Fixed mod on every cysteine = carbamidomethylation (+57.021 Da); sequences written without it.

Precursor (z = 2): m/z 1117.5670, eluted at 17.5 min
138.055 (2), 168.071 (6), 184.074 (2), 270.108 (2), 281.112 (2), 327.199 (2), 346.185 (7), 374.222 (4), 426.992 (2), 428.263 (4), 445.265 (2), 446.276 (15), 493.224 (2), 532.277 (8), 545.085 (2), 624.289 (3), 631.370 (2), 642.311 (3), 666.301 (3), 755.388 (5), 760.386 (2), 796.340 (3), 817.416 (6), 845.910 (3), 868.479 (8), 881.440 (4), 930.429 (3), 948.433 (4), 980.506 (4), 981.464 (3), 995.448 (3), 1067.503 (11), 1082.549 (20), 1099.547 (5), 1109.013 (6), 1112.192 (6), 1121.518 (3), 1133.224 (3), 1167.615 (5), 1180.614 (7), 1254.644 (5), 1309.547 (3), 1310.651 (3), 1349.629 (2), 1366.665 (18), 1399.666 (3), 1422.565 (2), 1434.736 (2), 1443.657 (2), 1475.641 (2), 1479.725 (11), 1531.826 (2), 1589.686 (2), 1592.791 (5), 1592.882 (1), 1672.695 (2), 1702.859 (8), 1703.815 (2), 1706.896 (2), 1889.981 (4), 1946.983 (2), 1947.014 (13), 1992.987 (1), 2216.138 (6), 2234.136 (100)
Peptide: DATPGSLLLGEISYGEVSVGNR
Estimated confidence: 99%
Modifications: none; Theoretical neutral mass: 2233.1226 Da; Error: -1.4 ppm; Share of listed intensity explained: 58%; Bonds covered: 11 of 21; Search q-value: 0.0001; Residues the ladder does not order: D1-T3, P4-L7, G10-E11, E16-V17, S18-V19, G20-R22
Ion assignments: 346.19 y3 | 532.28 y5 | 760.39 y7 | 817.42 y8 | 1067.50 y10 | 1180.61 y11 | 1366.67 y13 | 1479.73 y14 | 1947.01 y19 | 642.31 b7 | 755.39 b8 | 868.48 b9 | 1167.62 b12 | 1254.64 b13 | 1702.86 b17 | 1349.63 y13-NH3 | 270.11 b3-H2O | 624.29 b7-H2O | 2234.14 precursor

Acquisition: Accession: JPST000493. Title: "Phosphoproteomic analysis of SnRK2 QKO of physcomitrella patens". Sample conditions: organism: Physcomitrella patens. The protease used was trypsin. MS/MS acquired on TripleTOF 5600.